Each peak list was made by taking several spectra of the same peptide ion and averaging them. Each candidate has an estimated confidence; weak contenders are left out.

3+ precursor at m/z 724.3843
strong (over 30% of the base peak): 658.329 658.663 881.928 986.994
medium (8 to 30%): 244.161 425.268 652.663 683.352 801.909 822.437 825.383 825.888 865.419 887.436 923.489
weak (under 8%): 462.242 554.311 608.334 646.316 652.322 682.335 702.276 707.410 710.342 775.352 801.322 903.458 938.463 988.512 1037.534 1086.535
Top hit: VVPLITEEFGYTN(+0.98)VHQVPK
Confidence in the match: 98%
Theoretical neutral mass: 2170.1310 Da
Bonds covered: 11 of 18
Stretches of unproven order: T6-E7, E8-G10, H15-V17, P18-K19
Peak annotations: [(244.161, "y2"), (425.268, "int PLIT"), (462.242, "y8(2+)"), (554.311, "int PLITE"), (608.334, "y5"), (658.329, "y17(3+)"), (658.663, "y17(3+)+i"), (683.352, "int PLITEE"), (707.410, "y6"), (710.342, "y12(2+)"), (822.437, "y7"), (825.383, "y14(2+)"), (825.888, "y14(2+)+i"), (881.928, "y15(2+)"), (923.489, "y8"), (938.463, "y16(2+)"), (986.994, "y17(2+)"), (1086.535, "y9")]

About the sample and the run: Origin (species): Zea mays. Fragmentation method: CID.